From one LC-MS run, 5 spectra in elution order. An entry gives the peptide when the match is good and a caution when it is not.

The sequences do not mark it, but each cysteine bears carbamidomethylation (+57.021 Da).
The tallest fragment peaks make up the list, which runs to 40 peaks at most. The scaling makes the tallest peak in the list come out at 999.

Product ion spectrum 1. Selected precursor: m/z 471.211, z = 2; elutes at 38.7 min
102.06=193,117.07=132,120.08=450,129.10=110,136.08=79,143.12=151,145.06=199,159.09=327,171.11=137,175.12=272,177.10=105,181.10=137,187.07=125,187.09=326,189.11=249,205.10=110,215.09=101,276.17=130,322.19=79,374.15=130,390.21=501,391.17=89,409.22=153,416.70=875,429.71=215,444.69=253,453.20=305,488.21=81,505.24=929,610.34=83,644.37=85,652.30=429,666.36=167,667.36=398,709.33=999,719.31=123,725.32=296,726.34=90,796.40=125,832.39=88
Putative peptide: unknown

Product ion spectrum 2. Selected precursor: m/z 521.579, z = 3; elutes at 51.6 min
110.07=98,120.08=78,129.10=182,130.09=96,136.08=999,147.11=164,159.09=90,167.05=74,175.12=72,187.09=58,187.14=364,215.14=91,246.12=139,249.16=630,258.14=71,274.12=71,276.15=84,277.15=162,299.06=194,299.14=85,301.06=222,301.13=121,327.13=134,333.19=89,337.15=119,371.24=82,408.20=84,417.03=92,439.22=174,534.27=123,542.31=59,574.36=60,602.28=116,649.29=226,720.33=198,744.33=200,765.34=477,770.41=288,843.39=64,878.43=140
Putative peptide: no reliable match

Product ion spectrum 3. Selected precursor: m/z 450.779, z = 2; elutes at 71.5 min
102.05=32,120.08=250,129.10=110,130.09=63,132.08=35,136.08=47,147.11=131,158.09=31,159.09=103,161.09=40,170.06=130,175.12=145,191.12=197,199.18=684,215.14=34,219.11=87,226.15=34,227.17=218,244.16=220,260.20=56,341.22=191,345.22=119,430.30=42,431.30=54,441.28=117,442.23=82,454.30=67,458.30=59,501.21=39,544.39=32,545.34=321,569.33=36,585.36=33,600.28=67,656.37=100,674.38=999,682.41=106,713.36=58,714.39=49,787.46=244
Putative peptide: LLESLGLR (prob. 98%)
Theoretical neutral mass: 899.5440 Da
Explained intensity: 56%
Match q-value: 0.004
Order not fixed by the main ion series: G6-L7
Marked peaks: Imm-E at 102.05, y1-17 at 158.09, y1 at 175.12, a2 at 199.18, b2 at 227.17, y3 at 345.22, y4-17 at 441.28, y4 at 458.30, y5 at 545.34, y6-18 at 656.37, y6 at 674.38, y7 at 787.46

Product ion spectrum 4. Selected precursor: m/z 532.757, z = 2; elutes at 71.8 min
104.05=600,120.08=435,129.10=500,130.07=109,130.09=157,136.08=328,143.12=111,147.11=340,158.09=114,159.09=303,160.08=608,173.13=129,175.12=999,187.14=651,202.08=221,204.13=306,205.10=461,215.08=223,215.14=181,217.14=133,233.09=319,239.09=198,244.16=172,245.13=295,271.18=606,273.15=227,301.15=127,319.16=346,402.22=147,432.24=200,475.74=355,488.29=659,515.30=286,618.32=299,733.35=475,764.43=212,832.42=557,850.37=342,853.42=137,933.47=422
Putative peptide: TLWDLCEK (prob. 25%) / TMEPFSQPK (prob. 20%)
Different peptides fit this precursor.
Marked peaks (best match): y1-18 at 129.10, y1-17 at 130.09, y1 at 147.11, Imm-W at 159.09, a2 at 187.14, b2 at 215.14, y6 at 850.37

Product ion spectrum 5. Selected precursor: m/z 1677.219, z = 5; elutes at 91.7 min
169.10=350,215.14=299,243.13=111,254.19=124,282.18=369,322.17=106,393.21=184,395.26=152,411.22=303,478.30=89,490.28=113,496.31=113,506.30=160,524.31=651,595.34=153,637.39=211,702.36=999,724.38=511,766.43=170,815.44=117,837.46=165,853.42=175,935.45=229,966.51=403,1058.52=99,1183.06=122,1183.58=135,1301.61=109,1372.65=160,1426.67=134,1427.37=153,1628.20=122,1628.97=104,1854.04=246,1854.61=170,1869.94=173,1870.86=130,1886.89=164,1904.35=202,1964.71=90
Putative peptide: not identified

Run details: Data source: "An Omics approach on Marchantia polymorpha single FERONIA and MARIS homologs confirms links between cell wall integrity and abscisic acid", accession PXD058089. The origin of the sample is Marchantia polymorpha. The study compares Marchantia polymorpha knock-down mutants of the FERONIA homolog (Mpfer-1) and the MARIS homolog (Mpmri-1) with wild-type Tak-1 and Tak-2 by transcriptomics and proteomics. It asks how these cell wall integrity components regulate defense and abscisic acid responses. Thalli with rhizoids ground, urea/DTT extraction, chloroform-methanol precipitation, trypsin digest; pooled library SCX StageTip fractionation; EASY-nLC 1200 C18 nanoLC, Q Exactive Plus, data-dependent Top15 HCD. Recorded for this sample: run type: fraction series; material: thallus with rhizoids; pooled conditions: Tak-1, Tak-2, Mpfer-1, Mpmri-1; extract: strong cation exchange fractionation; fraction: SCX fraction 7. Proteolysis was carried out with trypsin. Fragmentation: HCD; instrument: Q Exactive Plus.